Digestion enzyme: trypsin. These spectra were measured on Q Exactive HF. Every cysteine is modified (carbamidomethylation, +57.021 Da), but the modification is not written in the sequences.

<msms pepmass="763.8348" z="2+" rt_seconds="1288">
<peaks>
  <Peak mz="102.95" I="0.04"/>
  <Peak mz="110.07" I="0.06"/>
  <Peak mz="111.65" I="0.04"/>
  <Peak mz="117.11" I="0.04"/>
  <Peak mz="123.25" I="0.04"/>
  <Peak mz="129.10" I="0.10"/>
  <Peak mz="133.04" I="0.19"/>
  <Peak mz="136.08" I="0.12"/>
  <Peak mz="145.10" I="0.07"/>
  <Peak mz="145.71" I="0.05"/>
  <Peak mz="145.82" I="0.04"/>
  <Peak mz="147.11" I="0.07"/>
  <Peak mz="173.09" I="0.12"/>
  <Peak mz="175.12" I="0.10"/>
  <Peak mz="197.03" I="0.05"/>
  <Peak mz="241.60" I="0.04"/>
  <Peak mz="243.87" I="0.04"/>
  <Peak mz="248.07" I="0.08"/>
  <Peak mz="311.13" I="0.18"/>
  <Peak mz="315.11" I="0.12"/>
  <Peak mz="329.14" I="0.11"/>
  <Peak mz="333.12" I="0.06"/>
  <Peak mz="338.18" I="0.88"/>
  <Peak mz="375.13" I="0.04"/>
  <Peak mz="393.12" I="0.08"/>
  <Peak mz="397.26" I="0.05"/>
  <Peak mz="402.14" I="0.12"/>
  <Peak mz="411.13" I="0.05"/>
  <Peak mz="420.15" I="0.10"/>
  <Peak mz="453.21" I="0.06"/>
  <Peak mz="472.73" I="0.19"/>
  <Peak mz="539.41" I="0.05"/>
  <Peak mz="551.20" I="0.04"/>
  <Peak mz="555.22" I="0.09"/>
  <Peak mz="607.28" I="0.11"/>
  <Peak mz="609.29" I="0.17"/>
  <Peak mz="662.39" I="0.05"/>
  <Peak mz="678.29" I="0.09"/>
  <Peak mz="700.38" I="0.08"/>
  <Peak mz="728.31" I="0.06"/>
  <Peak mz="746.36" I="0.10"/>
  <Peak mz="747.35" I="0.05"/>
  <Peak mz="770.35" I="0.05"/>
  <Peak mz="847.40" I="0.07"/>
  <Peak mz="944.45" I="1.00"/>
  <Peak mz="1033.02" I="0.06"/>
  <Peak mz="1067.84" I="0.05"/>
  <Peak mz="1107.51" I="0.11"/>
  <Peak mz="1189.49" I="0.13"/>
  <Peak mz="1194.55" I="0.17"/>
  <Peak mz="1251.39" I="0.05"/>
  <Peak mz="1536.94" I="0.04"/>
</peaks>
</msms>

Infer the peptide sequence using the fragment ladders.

The neutral mass is 1525.655 Da for the 2+ precursor at m/z 763.8348.

We read the y series from the C-terminus, starting from water plus a proton (19.018):
y1 175.12: +156.10 = R
y2 338.18: +163.06 = Y
y3 453.21: +115.03 = D
y5 609.29: +156.08 = tentatively G + V, order unknown
y6 746.36: +137.07 = H
y7 847.40: +101.04 = T
y8 944.45: +97.05 = P
y9 1107.51: +163.06 = Y
y10 1194.55: +87.04 = S
MH+ minus the last y ion: 332.11 = a gap, left open

Reading from the N-terminal end, the b series starts at a proton (1.007):
b2 173.09: +172.08 = tentatively A + T, order unknown
b3 333.12: +160.03 = C(+57.02)
b4 420.15: +87.03 = S
b 1189.49: +769.34 = a gap, left open
Remainder from the last b ion to MH+ minus water: 319.16 = tentatively R + Y, order unknown

Combined: <gap 172.08>CSYPTH<gap 156.08>DYR. These steps give only the mass of each gap.

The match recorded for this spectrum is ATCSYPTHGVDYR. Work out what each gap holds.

172.08 = AT (calculated 172.085)
156.08 = GV (calculated 156.090)
Calculated mass 1525.662 Da; observed 1525.655 Da.

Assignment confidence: 99%
Explained peaks:
| m/z | ion |
|---|---|
| 175.12 | y1 |
| 338.18 | y2 |
| 453.21 | y3 |
| 609.29 | y5 |
| 746.36 | y6 |
| 847.40 | y7 |
| 944.45 | y8 |
| 472.73 | y8 2+ |
| 1107.51 | y9 |
| 1194.55 | y10 |
| 728.31 | y12 2+ |
| 173.09 | b2 |
| 333.12 | b3 |
| 420.15 | b4 |
| 1189.49 | b11 |
| 315.11 | b3-H2O |
| 402.14 | b4-H2O |
| 145.10 | a2 |
| 248.07 | int(CS) |
| 607.28 | int(PTHGVD) |
| 110.07 | imm H |
| 133.04 | imm C(cam) |
| 136.08 | imm Y |